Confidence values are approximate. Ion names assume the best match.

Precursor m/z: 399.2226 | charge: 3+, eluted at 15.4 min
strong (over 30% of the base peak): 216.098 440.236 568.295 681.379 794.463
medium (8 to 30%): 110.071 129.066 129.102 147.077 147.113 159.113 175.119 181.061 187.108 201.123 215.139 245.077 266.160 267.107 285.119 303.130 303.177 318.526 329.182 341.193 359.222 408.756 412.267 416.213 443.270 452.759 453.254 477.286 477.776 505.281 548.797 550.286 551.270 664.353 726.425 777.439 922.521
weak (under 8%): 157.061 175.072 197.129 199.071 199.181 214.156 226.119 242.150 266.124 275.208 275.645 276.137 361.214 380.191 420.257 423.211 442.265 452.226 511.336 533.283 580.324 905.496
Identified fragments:
175.119 y1 +R
303.177 y2 +Q
440.236 y3 +H
568.295 y4 +Q
681.379 y5 +I
341.193 y5²⁺
794.463 y6 +L
922.521 y7 +Q
505.281 y8²⁺ +S
548.797 y9²⁺ +S
187.108 b2 +VS
423.211 y3-NH3
550.286 y4-H2O
551.270 y4-NH3
276.137 y4-NH3²⁺
664.353 y5-NH3
777.439 y6-NH3
905.496 y7-NH3
453.254 y7-NH3²⁺
159.113 a2
147.077 int SS-CO
157.061 int SS-H2O
175.072 int SS
214.156 int QL-CO
216.098 int SQ
242.150 int QL
266.124 int QH
285.119 int SSQ-H2O
303.130 int SSQ
329.182 int SQL
416.213 int SSQL
442.265 int SQLI
110.071 Imm-H
Rank 1: VSSQLIQHQR (0.99)
Share of listed intensity explained: 71%
Measured neutral mass: 1194.646 Da

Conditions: The sample: run type: standard. The fragmentation method was HCD. The sample consists of synthetic peptides.